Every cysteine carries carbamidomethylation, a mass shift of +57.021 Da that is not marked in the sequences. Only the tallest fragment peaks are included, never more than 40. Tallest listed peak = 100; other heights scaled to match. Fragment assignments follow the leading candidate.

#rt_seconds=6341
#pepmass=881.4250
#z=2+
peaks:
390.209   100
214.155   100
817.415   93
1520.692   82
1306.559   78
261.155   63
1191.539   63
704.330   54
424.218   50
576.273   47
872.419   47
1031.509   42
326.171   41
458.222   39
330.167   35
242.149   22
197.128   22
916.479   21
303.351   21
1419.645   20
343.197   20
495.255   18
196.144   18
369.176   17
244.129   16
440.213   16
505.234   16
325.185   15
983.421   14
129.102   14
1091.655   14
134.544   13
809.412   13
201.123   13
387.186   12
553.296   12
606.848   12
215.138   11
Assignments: [(390.209, "y4"), (505.234, "y5 +D"), (576.273, "y6 +A"), (704.330, "y7 +Q"), (817.415, "y8 +L"), (916.479, "y9 +V"), (1031.509, "y10 +D"), (1191.539, "y11 +C"), (1306.559, "y12 +D"), (1419.645, "y13 +L"), (1520.692, "y14 +T"), (242.149, "b2 +QI"), (343.197, "b3 +T"), (325.185, "b3-H2O"), (326.171, "b3-NH3"), (553.296, "b5-H2O"), (214.155, "a2"), (872.419, "parent-H2O++"), (197.128, "int IT-H2O"), (215.138, "int IT"), (330.167, "int TLD")]
Sequences that fit: {"QITLDCDVLQADGGTR": 0.99}
Elemental formula: C71H120N22O28S
Theoretical neutral mass: 1760.8363 Da
Bonds covered: 11 of 15
Observed mass: 1760.835 Da

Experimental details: Sample details: organism: microbial mat metagenome (Epsilon- and Gammaproteobacteria); material: filamentous microbial biofilm; setting: shallow-water marine gas vent, about 3 m depth; extract: total protein, Laemmli buffer and urea, in-gel trypsin digest; method: label-free nanoLC-MS/MS, C18, Q Exactive HF, data-dependent acquisition. Digestion was done with trypsin.